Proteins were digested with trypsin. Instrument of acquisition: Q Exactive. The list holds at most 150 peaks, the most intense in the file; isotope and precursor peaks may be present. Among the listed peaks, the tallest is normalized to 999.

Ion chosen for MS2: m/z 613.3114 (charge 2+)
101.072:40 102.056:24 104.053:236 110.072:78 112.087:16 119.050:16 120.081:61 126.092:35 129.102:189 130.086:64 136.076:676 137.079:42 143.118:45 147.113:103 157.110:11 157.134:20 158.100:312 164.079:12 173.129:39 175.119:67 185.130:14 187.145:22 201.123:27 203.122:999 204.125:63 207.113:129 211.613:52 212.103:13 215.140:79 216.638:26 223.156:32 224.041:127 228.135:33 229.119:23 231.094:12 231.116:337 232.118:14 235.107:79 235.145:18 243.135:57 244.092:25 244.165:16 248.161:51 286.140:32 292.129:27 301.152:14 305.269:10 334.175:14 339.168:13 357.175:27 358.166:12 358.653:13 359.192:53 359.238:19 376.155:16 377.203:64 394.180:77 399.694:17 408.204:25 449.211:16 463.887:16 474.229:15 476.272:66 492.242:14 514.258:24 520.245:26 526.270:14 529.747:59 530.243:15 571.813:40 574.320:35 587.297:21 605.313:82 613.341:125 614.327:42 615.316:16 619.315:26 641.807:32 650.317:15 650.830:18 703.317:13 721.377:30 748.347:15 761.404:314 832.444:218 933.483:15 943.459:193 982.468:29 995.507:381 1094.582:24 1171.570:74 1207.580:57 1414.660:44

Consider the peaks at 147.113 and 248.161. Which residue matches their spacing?
Subtraction gives 101.048, which matches the residue mass of threonine (T) (101.048).

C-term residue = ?
Lysine, symbol K.

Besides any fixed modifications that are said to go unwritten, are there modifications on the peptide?
No reportable modification.

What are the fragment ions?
[(147.113, "y_1"), (248.161, "y_2"), (377.203, "y_3"), (476.272, "y_4"), (605.313, "y_5"), (761.404, "y_7"), (832.444, "y_8"), (995.507, "y_9"), (1094.582, "y_10"), (231.116, "b_2"), (394.180, "b_3"), (129.102, "y_1-H2O"), (130.086, "y_1-NH3"), (359.192, "y_3-H2O"), (203.122, "a_2"), (201.123, "VE-CO internal"), (207.113, "YA-CO internal"), (228.135, "AGV internal"), (229.119, "VE internal"), (235.107, "YA internal"), (286.140, "GVE internal"), (292.129, "YAG internal"), (334.175, "VYA internal"), (357.175, "AGVE internal"), (102.056, "Imm-E"), (104.053, "Imm-M"), (136.076, "Imm-Y"), (137.079, "Imm-Y iso1"), (204.125, "a_2 iso1"), (232.118, "b_2 iso1")]

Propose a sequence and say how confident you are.
MVYAGVEVETK
ID confidence: very high
Alternative assignments: none

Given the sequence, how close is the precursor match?
The calculated m/z comes out at 613.3103, for an error of +1.8 ppm.

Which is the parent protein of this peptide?
Uncharacterized metallophosphoesterase YunD (yunD, O32133), residues 386 to 396.